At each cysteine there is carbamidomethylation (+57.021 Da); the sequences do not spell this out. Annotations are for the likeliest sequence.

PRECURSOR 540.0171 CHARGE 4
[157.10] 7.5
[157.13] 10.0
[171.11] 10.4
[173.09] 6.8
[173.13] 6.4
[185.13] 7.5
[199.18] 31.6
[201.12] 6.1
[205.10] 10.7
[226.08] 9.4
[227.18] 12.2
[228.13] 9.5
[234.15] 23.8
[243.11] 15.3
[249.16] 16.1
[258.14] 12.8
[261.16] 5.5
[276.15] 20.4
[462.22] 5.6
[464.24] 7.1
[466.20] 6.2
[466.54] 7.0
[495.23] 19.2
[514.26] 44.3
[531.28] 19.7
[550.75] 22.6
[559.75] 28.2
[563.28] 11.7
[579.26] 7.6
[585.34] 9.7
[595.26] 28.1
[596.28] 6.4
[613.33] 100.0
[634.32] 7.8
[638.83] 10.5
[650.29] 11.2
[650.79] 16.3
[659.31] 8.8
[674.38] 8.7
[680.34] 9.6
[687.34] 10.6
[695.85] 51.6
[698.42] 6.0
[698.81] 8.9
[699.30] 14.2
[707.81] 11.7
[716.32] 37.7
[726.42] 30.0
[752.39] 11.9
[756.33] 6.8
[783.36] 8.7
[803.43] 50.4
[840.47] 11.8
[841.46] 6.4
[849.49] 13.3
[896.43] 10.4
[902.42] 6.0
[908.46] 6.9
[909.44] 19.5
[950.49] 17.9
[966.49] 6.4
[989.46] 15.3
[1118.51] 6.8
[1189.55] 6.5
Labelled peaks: y3-H2O 2+ (173.09); int IN (228.13); y2 (234.15); int NQ (243.11); y4 (464.24); y9 2+ (495.23); b4 (514.26); y10-H2O 2+ (550.75); y10 2+ (559.75); y5 (579.26); a5 (585.34); b5 (613.33); y12-H2O 2+ (650.29); y12-NH3 2+ (650.79); y12 2+ (659.31); a6 (698.42); y6-NH3 (699.30); y13-NH3 2+ (707.81); y6 (716.32); b6 (726.42); b7 (840.47); y8 (902.42); y9 (989.46); y10 (1118.51)
Possible sequences:
1. ERVEVINQAESSVHDTESK - firm, 99%
Molecular formula: C88H145N27O36 | Precursor mass error: +2.2 ppm | Explained intensity: 47% | Protein: Hsp-6 (WBGene00094658, A0A2A6BZN4) | Observed mass: 2156.039 Da

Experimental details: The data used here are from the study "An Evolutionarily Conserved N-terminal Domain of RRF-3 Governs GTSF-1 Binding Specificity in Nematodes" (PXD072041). The study's record names Caenorhabditis briggsae and Pristionchus pacificus. The study tests whether the nematode GTSF-1 binds the RNA-dependent RNA polymerase RRF-3, rather than PIWI, across nematode species, and maps the binding domain. Immunoprecipitation with mass spectrometry of GTSF-1 from gravid adult lysates of C. briggsae and P. pacificus was compared with rabbit IgG control pull-downs or gtsf-1 deletion animals, with 4 biological replicates. The sample: material: whole animals (gravid adults); genotype: wild type; treatment: IgG control (rabbit IgG); time: adult; extract: immunoprecipitation. Digestion was done with trypsin. Recorded with HCD fragmentation (instrument: Q Exactive Plus).